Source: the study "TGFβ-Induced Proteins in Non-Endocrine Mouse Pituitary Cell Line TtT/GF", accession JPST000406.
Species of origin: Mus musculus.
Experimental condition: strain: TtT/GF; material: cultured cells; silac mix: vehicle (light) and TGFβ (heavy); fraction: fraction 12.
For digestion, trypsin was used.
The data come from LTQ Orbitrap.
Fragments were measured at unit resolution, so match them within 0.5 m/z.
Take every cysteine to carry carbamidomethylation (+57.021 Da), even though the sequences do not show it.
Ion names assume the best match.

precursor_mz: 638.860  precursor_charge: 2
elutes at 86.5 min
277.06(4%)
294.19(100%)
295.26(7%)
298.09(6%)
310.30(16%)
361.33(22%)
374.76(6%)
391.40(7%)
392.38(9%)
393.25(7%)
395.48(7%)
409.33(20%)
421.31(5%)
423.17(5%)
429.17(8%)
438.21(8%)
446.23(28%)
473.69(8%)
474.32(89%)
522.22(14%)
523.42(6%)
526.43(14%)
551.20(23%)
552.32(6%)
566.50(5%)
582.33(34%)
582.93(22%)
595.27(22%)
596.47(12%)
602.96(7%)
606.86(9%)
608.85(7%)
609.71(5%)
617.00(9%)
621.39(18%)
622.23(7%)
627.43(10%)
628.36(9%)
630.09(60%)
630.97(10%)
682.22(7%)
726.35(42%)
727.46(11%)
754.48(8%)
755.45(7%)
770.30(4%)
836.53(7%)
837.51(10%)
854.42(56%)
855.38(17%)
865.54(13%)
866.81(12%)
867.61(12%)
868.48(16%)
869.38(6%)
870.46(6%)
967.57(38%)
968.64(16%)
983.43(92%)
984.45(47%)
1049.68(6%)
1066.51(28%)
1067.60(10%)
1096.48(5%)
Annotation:
* 294.19 = y2 +LR[+6.0201]
* 409.33 = y3 +D
* 595.27 = y4 +W
* 726.35 = y5 +M
* 854.42 = y6 +Q
* 967.57 = y7 +I
* 1066.51 = y8 +V
* 582.33 = y9²⁺ +P
* 310.30 = b3 +LPV
* 423.17 = b4 +I
* 551.20 = b5 +Q
* 682.22 = b6 +M
* 868.48 = b7 +W
* 983.43 = b8 +D
* 1096.48 = b9 +L
* 277.06 = y2-NH3
* 836.53 = y6-H2O
* 1049.68 = y8-NH3
* 395.48 = a4
* 630.09 = parent-H2O²⁺
* 552.32 = b5 iso1
* 596.47 = y4 iso1
* 727.46 = y5 iso1
* 855.38 = y6 iso1
* 869.38 = b7 iso1
* 968.64 = y7 iso1
* 984.45 = b8 iso1
* 1067.60 = y8 iso1
Rank 1: LPVIQMWDLR[+6.0201]
How sure: high, 99%
Modifications: a heavy SILAC label on R10 | Molecular formula: C53[13C]6H95N15O14S | Calculated mass: 1275.7105 Da | Matched intensity: 62% | Backbone bonds with an ion: 9 of 9 | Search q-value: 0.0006 | Species: Mus musculus | Measured neutral mass: 1275.705 Da